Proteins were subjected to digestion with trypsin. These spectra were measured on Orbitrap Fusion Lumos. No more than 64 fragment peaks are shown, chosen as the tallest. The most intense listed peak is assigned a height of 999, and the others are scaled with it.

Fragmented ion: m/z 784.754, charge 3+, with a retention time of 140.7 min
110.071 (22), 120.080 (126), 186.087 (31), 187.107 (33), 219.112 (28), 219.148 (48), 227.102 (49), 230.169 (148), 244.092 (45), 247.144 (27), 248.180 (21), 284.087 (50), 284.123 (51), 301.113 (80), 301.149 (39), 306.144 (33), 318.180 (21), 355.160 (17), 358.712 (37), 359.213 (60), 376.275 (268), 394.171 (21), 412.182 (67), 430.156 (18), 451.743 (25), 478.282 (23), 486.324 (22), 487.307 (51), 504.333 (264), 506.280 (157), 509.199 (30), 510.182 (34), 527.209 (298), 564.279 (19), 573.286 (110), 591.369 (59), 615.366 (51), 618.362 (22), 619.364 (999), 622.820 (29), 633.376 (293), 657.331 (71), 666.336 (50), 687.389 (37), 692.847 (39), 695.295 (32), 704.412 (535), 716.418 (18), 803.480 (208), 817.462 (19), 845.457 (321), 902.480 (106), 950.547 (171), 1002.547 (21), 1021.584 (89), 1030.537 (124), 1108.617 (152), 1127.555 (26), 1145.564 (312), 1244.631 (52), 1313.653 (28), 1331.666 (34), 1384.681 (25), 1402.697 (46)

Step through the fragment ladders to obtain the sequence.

Charge 3+ and m/z 784.754 put the neutral mass of the precursor at 2351.240 Da.

y series (read from the C-terminus; start 19.018, water plus a proton):
y1 376.275: +357.257 = K(+229.16)
y2 504.333: +128.058 = Q
y3 633.376: +129.043 = E
y4 704.412: +71.036 = A
y5 803.480: +99.068 = V
y6 950.547: +147.067 = F
y7 1021.584: +71.037 = A
y8 1108.617: +87.033 = S
What is left from the last y ion to MH+: 1243.63 = an unresolved gap

b-ion series, N-terminus onward, starting at 1.007 (a proton):
b1 359.213: +358.206 = E with the terminal +229.16
b2 506.280: +147.067 = F
b3 619.364: +113.084 = L/I
b4 716.418: +97.054 = P
b5 845.457: +129.039 = E
b6 902.480: +57.023 = G
b7 1030.537: +128.057 = Q
b8 1145.564: +115.027 = D
b9 1244.631: +99.067 = V
b10 1331.666: +87.035 = S
b11 1402.697: +71.031 = A

Spectrum assigned to [TMT6plex]-EFLPEGQDVSAFVAEQK[TMT6plex] (calc. 2351.241 Da). Telling L from I takes more than these masses.

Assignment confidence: 99%
Peaks accounted for:
376.28,y1
504.33,y2
633.38,y3
704.41,y4
803.48,y5
950.55,y6
1021.58,y7
1108.62,y8
359.21,b1
506.28,b2
619.36,b3
716.42,b4
845.46,b5
902.48,b6
1030.54,b7
1145.56,b8
1244.63,b9
1331.67,b10
1402.70,b11
486.32,y2-H2O
487.31,y2-NH3
615.37,y3-H2O
687.39,y4-NH3
1127.56,b8-H2O
1313.65,b10-H2O
1384.68,b11-H2O
478.28,a2
591.37,a3
817.46,a5
1002.55,a7
186.09,internal-GQ
187.11,internal-VS
219.11,internal-AF
219.15,internal-FV-CO
227.10,internal-PE
244.09,internal-QD
247.14,internal-FV
284.12,internal-PEG
301.11,internal-GQD
306.14,internal-SAF
318.18,internal-AFV
412.18,internal-PEGQ
430.16,internal-EGQD
527.21,internal-PEGQD
120.08,imm. F
230.17,intact tag